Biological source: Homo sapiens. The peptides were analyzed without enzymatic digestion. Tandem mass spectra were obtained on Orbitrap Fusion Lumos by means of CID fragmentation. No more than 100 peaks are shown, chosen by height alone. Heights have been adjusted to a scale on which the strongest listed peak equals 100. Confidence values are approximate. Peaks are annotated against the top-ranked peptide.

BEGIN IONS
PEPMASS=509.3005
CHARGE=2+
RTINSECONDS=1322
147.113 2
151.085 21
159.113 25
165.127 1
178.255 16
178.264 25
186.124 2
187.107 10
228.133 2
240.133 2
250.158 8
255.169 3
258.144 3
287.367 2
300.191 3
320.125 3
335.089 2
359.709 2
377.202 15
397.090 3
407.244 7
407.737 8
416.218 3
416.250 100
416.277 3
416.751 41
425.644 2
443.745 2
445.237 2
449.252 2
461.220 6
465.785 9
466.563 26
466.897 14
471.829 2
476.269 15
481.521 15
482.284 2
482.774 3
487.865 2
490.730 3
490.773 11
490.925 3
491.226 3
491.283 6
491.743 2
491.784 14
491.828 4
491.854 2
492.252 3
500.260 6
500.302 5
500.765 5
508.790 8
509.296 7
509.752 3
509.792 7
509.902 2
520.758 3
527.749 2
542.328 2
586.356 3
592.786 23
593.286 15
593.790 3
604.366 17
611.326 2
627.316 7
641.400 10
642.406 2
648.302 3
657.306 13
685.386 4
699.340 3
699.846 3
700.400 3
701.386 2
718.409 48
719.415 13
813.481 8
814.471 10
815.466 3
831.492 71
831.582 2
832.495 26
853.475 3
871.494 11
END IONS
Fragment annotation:
147.113,y1+
377.202,y3+
476.269,y4+
604.366,y5+
718.409,y6+
359.709,y6++
831.492,y7+
416.250,y7++
465.785,y8++
187.107,b2+
300.191,b3+
542.328,b5+
641.400,b6+
871.494,b8+
258.144,y2-H2O+
586.356,y5-H2O+
700.400,y6-H2O+
701.386,y6-NH3+
813.481,y7-H2O+
814.471,y7-NH3+
407.244,y7-H2O++
407.737,y7-NH3++
853.475,b8-H2O+
159.113,a2+
509.296,parent++
228.133,internal IN
416.751,y7++ 13C
642.406,b6+ 13C
719.415,y6+ 13C
832.495,y7+ 13C
Candidate: SVINKVTEK
Est. probability: 99%
PTMs: none; Elemental formula: C44H80N12O15; Theoretical neutral mass: 1016.5866 Da; Cleavages seen: 7 of 8; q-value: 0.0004; Protein: Serine/threonine-protein kinase RIO1 (RIOK1, Q9BRS2); Position in protein: 130-138; Observed mass: 1016.586 Da